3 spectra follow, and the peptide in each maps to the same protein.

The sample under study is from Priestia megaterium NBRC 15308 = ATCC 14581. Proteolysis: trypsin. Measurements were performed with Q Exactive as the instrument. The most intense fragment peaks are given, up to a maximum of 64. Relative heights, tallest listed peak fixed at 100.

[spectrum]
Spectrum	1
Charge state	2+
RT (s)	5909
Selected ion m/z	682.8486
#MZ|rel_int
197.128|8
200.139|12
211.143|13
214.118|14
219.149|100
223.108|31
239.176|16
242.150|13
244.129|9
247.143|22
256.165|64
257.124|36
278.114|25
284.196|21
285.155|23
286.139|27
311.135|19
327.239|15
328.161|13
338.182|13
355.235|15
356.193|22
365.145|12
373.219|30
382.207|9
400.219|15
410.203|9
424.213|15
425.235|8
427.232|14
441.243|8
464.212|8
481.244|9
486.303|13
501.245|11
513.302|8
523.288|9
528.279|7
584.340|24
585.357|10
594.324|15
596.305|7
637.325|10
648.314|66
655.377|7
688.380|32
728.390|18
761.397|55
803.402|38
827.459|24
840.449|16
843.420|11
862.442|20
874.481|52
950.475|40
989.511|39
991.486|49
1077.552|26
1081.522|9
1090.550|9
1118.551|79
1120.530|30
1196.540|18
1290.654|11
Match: FVEDLIFYYR
Estimated confidence: 99%
Annotated peaks: 338.18 y2, 501.25 y3, 648.31 y4, 761.40 y5, 874.48 y6, 989.51 y7, 1118.55 y8, 247.14 b2, 219.15 a2
Likely co-fragmented peptide: GIDMFDCVLPTR [z=2] - 286.14 b3, 373.22 y3, 486.30 y4, 688.38 y6, 803.40 y7, 950.48 y8, 1081.52 y9, 1196.54 y10

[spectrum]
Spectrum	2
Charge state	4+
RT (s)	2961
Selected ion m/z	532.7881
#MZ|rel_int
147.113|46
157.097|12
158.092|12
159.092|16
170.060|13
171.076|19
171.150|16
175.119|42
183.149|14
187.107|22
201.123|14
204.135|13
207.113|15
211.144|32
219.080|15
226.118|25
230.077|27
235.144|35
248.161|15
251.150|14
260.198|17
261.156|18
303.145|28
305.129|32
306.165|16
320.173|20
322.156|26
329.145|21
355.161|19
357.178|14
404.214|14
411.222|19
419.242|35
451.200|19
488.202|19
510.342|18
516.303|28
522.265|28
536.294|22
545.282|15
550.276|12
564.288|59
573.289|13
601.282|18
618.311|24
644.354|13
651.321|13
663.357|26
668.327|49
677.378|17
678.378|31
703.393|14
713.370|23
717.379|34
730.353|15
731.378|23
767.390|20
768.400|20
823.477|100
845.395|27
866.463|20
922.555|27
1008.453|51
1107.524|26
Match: VYRPQSFNDVVGQQHIIK
Estimated confidence: 99%
Annotated peaks: 147.11 y1, 260.20 y2, 510.34 y4, 823.48 y7, 922.56 y8, 419.24 b3, 516.30 b4, 644.35 b5, 731.38 b6, 1107.52 b9, 713.37 b6-H2O, 235.14 a2, 703.39 a6, 329.15 int(NDV), 545.28 int(YRPQ)

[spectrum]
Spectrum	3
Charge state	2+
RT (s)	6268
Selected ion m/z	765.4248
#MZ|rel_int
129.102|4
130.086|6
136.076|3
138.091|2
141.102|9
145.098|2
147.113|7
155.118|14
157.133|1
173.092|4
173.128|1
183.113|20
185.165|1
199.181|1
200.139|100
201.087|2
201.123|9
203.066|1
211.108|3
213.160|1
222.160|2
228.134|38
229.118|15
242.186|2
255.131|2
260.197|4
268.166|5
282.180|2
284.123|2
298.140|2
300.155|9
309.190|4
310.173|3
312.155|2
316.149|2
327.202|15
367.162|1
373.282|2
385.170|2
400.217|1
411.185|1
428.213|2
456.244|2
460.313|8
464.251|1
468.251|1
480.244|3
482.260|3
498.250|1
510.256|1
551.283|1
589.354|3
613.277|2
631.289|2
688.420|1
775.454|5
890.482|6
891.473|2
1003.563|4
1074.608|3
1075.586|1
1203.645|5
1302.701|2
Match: NIVEALDSVESLIK
Estimated confidence: 99%
Annotated peaks: 147.11 y1, 260.20 y2, 373.28 y3, 460.31 y4, 589.35 y5, 688.42 y6, 775.45 y7, 890.48 y8, 1003.56 y9, 1074.61 y10, 1203.65 y11, 1302.70 y12, 228.13 b2, 327.20 b3, 456.24 b4, 129.10 y1-H2O, 130.09 y1-NH3, 242.19 y2-H2O, 211.11 b2-NH3, 309.19 b3-H2O, 310.17 b3-NH3, 510.26 b5-NH3, 200.14 a2, 173.09 int(EA-CO), 173.13 int(SL-CO), 183.11 int(SL-H2O), 185.17 int(IV-CO), 201.09 int(EA), 201.12 int(SL), 203.07 int(DS), 213.16 int(IV), 229.12 int(VE), 298.14 int(LDS-H2O), 300.16 int(VEA), 316.15 int(LDS)

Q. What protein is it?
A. DNA-directed DNA polymerase (dnaX, A0A0B6A9V0).

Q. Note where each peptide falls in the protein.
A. VYRPQSFNDVVGQQHIIK (9-26), NIVEALDSVESLIK (260-273), FVEDLIFYYR (281-290).

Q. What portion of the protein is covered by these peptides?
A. covered=42; length=563 residues; coverage=7%